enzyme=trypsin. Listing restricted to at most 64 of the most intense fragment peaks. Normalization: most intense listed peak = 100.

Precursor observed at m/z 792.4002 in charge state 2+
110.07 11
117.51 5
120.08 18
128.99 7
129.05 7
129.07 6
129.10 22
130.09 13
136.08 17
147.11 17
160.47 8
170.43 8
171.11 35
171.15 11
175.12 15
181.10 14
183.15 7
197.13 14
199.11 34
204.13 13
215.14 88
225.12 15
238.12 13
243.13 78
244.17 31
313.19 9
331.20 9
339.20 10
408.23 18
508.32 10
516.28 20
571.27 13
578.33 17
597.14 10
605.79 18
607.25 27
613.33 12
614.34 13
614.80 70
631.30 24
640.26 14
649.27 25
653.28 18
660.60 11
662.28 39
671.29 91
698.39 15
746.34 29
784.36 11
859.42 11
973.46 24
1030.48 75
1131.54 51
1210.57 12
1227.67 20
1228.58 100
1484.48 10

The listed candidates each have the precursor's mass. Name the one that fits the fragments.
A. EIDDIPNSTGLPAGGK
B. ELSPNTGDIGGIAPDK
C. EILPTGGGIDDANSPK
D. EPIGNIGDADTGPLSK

Answer: C

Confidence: 99%
Peak annotations: y13 1228.58; a2 215.14; b2 243.13; y11 1030.48; y13(2+) 614.80; y12 1131.54; int(GI) 171.11; int(PT) 199.11; y2 244.17; y7 746.34; y6 631.30; y10 973.46; y1-H2O 129.10; y5 516.28; y13-H2O(2+) 605.79; y1 147.11; b2-H2O 225.12; int(PT-H2O) 181.10; y1-NH3 130.09; y13-H2O 1210.57; y8 859.42; y3 331.20